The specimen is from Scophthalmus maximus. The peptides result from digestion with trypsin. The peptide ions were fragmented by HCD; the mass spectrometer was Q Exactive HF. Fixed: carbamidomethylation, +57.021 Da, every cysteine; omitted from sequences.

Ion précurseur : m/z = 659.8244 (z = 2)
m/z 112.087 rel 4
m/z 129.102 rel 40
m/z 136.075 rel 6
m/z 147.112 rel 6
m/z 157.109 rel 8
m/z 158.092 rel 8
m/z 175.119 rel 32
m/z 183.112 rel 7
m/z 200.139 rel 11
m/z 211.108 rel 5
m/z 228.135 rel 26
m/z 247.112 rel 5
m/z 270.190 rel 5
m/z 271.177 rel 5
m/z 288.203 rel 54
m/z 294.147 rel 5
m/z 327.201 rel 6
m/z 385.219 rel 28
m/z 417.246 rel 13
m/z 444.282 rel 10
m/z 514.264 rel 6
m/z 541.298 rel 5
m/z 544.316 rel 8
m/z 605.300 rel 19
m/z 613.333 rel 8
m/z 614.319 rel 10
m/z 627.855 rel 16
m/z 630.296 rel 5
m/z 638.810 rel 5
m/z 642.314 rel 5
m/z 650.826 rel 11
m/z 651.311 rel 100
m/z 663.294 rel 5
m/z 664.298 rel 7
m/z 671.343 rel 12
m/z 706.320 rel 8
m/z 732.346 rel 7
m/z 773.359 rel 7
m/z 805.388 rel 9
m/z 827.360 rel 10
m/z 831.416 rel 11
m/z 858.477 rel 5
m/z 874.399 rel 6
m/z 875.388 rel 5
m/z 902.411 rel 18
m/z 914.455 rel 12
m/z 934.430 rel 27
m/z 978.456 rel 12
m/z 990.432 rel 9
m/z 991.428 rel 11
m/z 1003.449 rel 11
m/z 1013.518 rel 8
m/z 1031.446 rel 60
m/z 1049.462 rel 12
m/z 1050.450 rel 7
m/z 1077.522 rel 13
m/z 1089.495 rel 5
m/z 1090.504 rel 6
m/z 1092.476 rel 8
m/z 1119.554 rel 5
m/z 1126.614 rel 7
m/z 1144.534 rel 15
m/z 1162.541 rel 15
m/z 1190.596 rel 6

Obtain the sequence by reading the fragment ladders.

From precursor m/z 659.8244 and charge 2+, the neutral mass comes to 1317.634 Da.

For the y series, read from the C-terminus and start from water plus a proton (19.018):
y1 175.119: +156.101 = R
y2 288.203: +113.084 = L/I
y3 417.246: +129.043 = E
y5 706.320: +289.074 = a gap that may be C(+57.02) + E (this step gives no order)
y6 805.388: +99.068 = V
y7 934.430: +129.042 = E
y8 1049.462: +115.032 = D
y9 1162.541: +113.079 = L/I
MH+ exceeds the last y ion by 156.10, corresponding to R

Here is the b series, read from the N-terminus and starting from a proton (1.007):
b2 270.190: +269.183 = a gap that may be L/I + R (this step gives no order)
b3 385.219: +115.029 = D
b4 514.264: +129.045 = E
b5 613.333: +99.069 = V
b6 773.359: +160.026 = C(+57.02)
b7 902.411: +129.052 = E
b8 1031.446: +129.035 = E
b9 1144.534: +113.088 = L/I
End of the b ladder to MH+ - H2O: 156.10 = R

Result: RLDEVCEELR, 1317.635 Da (calculated). Note that the steps do not separate L from I.

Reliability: confident, 99%
Peak identities: 112.087 immonium R-17; 157.109 y1-18; 158.092 y1-17; 175.119 y1; 270.190 b2; 271.177 y2-17; 288.203 y2; 385.219 b3; 417.246 y3; 514.264 b4; 613.333 b5; 650.826 parent-18(2+); 651.311 parent-17(2+); 706.320 y5; 773.359 b6; 805.388 y6; 902.411 b7; 934.430 y7; 1003.449 a8; 1031.446 b8; 1049.462 y8; 1144.534 b9; 1162.541 y9